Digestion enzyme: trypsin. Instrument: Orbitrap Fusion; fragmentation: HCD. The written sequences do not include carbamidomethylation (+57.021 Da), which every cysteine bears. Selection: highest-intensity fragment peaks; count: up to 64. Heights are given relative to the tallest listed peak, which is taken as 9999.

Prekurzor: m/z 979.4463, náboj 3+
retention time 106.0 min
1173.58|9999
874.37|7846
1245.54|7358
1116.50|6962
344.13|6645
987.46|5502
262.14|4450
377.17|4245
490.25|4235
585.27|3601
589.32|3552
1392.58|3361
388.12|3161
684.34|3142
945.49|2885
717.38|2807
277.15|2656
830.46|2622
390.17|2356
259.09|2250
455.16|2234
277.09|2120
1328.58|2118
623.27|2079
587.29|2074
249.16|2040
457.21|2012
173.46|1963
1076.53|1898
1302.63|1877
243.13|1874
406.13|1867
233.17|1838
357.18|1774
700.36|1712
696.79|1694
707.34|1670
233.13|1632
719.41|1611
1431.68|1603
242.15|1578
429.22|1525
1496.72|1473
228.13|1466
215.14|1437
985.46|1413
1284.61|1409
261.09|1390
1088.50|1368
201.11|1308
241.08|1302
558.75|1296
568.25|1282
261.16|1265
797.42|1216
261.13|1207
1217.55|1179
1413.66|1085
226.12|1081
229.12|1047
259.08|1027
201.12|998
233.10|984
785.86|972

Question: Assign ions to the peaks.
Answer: y2 +DK (262.14) | y3 +D (377.17) | y4 +I (490.25) | y5 +V (589.32) | y6 +Q (717.38) | y7 +I (830.46) | y8 +D (945.49) | y9 +M (1076.53) | y10 +P (1173.58) | y10^2+ (587.29) | y11 +E (1302.63) | y12 +E (1431.68) | b2 +ME (261.09) | b7 (874.37) | b8 +I (987.46) | b9 +E (1116.50) | b9^2+ (558.75) | b10 +E (1245.54) | b10^2+ (623.27) | b11 +M(ox) (1392.58) | b11^2+ (696.79) | y6-NH3 (700.36) | y11-H2O (1284.61) | y12-H2O (1413.66) | y12-H2O^2+ (707.34) | b11-CH4SO (1328.58) | a2 (233.10) | a9 (1088.50) | a10 (1217.55) | internal DI-CO (201.12) | internal IE-CO (215.14) | internal NL (228.13) | internal DI (229.12) | internal M(ox)I-CO (233.13) | internal EE-H2O (241.08) | internal IQ (242.15) | internal IE (243.13) | internal EM(ox)-H2O (259.08) | internal EE (259.09) | internal M(ox)I (261.13) | internal EM(ox) (277.09) | internal PMD (344.13) | internal ENL (357.18) | internal EEM(ox)-H2O (388.12) | internal EM(ox)I (390.17) | internal EEM(ox) (406.13) | internal PMDI (457.21) | internal PMDIQ (585.27) | internal PMDIQV (684.34)

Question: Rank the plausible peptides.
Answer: MENLRDDIEEM(ox)IEEPMDIQVIDDK - 0.99

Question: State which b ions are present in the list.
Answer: b2, b7, b8, b9, b10 and b11.

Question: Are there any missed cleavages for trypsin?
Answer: Yes: after R5 (1 in all).

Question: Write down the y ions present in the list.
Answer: y2, y3, y4, y5, y6, y7, y8, y9, y10, y11 and y12.